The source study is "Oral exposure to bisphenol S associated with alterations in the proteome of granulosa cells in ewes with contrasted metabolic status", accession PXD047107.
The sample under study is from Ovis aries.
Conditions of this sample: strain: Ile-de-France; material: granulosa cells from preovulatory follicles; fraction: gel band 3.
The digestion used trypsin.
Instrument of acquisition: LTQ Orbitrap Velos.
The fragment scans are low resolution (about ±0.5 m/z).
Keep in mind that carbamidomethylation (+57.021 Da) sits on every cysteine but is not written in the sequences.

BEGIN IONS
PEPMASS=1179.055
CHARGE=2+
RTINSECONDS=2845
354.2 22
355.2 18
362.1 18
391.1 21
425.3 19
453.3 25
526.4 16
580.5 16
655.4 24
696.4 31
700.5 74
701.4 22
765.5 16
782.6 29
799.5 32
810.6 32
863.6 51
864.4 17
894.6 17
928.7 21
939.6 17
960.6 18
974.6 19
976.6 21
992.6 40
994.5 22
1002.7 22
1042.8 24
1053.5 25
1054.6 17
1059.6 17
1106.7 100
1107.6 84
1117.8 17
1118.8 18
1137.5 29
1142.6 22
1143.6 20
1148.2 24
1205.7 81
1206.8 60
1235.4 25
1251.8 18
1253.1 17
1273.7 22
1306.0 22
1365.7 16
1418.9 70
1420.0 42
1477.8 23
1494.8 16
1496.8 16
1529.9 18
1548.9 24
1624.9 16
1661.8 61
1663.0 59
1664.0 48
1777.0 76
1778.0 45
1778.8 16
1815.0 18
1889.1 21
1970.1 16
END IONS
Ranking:
1. [-17.0265]-QNQVKDNENVVNEYSSHLEK: firm
Elemental formula: C99H153N29O38
Share of listed intensity explained: 66%
Cleavages seen: 13 of 19
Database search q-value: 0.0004
Precursor neutral mass: 2356.095 Da
Peak identities:
mz,ion
526.4,y4
700.5,y6
863.6,y7
992.6,y8
1106.7,y9
1205.7,y10
1418.9,y12
1661.8,y14
1777.0,y15
1002.7,y17 2+
354.2,b3
453.3,b4
696.4,b6
810.6,b7
939.6,b8
1053.5,b9
1251.8,b11
1365.7,b12
1494.8,b13
974.6,y8-H2O
1529.9,y13-H2O
1477.8,b13-NH3
1815.0,b16-NH3
425.3,a4
782.6,a7
701.4,y6 isotope
864.4,y7 isotope
1054.6,b9 isotope
1107.6,y9 isotope
1206.8,y10 isotope
1420.0,y12 isotope
1663.0,y14 isotope
1778.0,y15 isotope